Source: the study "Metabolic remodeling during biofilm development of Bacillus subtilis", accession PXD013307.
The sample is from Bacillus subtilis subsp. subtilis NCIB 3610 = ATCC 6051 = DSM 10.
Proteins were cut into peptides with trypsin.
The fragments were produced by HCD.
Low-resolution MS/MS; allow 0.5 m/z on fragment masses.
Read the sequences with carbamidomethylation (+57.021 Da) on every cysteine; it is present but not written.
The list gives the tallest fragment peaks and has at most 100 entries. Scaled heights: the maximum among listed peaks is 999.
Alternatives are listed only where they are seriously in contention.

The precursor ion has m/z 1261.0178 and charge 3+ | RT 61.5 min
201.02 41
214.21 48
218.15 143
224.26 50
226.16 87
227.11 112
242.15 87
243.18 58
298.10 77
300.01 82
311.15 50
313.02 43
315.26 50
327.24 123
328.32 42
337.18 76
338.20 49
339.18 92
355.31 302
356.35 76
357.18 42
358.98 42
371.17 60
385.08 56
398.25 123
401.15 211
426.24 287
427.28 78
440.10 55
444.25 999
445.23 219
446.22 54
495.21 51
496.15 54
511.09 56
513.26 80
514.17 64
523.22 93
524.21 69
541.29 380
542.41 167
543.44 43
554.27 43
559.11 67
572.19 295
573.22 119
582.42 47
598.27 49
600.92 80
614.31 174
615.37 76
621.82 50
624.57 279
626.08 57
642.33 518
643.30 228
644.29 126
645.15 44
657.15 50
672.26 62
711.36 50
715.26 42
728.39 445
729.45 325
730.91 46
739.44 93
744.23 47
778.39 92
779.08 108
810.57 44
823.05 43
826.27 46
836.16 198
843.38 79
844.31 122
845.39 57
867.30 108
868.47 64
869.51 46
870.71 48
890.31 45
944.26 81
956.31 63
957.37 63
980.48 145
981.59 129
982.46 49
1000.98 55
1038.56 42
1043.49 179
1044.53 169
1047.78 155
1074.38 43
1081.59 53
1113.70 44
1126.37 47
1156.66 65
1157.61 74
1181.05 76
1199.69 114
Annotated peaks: 218.15 y2, 444.25 y4, 572.19 y5, 728.39 y7, 843.38 y8, 1043.49 y10, 1156.66 y11, 836.16 y16²⁺, 944.26 y18²⁺, 242.15 b2, 355.31 b3, 426.24 b4, 541.29 b5, 642.33 b6, 739.44 b7, 867.30 b9, 600.92 b12²⁺, 554.27 y5-H2O, 337.18 b3-H2O, 523.22 b5-H2O, 327.24 a3, 398.25 a4, 513.26 a5, 614.31 a6 or y12²⁺, 778.39 b8-H2O or y15²⁺, 980.48 b10 or b28³⁺, 356.35 b3 13C, 427.28 b4 13C, 445.23 y4 13C, 542.41 b5 13C, 573.22 y5 13C, 643.30 b6 13C, 868.47 b9 13C
Hits:
  KIIADTPGAIGYLAFSYLTDDKVTALSIDGVKPEAK	0.99
Molecular formula: C173H278N40O54 | Precursor mass error: +2.1 ppm | Explained intensity: 56% | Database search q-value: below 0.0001 | From protein: Phosphate-binding protein PstS (pstS, P46338) | Taxon: Bacillus subtilis | Residues the ladder does not order: K1-I2, G8-A9, I10-Y12, L13-L18, T19-D20, D21-A25, S27-I28, G30-V31, P33-E34, A35-K36